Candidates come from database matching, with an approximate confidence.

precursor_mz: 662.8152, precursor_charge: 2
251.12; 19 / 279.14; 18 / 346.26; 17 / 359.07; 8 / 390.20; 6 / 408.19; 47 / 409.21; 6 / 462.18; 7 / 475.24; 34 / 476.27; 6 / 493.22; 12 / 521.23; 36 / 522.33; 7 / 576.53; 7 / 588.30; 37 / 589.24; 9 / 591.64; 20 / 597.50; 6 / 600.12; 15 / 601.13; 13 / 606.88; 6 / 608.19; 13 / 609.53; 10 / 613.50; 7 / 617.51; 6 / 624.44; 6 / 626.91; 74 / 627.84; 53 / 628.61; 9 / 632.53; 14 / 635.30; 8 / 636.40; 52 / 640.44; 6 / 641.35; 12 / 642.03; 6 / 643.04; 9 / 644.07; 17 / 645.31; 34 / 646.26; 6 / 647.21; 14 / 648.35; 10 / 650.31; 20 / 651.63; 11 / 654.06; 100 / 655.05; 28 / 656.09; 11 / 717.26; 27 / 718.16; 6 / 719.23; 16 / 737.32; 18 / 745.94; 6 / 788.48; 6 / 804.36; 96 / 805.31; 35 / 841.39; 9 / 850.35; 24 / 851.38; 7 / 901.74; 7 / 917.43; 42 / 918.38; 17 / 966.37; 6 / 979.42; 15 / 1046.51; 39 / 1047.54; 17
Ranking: {"MFEISELENGR": "99%"}
Mods: none | Chemical formula: C56H89N15O20S | Monoisotopic mass: 1323.6129 Da | Error: +2.2 ppm | Explained intensity: 58% | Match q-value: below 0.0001 | Source protein: Anti-sigma factor antagonist (B2M23_11780, A0AAC9QUH5) | Protein positions: 1-11 | Species: Eubacterium limosum
Matched peaks: 251.12 = a2 | 279.14 = b2 | 346.26 = y3 | 390.20 = b3-H2O | 408.19 = b3 | 409.21 = b3 isotope | 475.24 = y4 | 476.27 = y4 isotope | 493.22 = a4 | 521.23 = b4 | 522.33 = b4 isotope | 588.30 = y5 | 589.24 = y5 isotope | 597.50 = y10(2+) | 608.19 = b5 | 654.06 = precursor-H2O(2+) | 717.26 = y6 | 718.16 = y6 isotope | 719.23 = b6-H2O | 737.32 = b6 | 804.36 = y7 | 805.31 = y7 isotope | 850.35 = b7 | 851.38 = b7 isotope | 917.43 = y8 | 918.38 = y8 isotope | 979.42 = b8 | 1046.51 = y9 | 1047.54 = y9 isotope

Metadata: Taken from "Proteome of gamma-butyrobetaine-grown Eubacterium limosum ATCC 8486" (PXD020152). The sample material stems from Eubacterium limosum. Sample details: strain: ATCC 8486; genome: CP019962.1; material: cells; treatment: gamma-butyrobetaine as growth substrate; dose: 50 mM; medium: defined anaerobic low salt medium. Proteolytic enzyme: trypsin. What were the spectra measured on? Orbitrap Fusion. Fragment masses are of low resolution, good to about 0.5 m/z.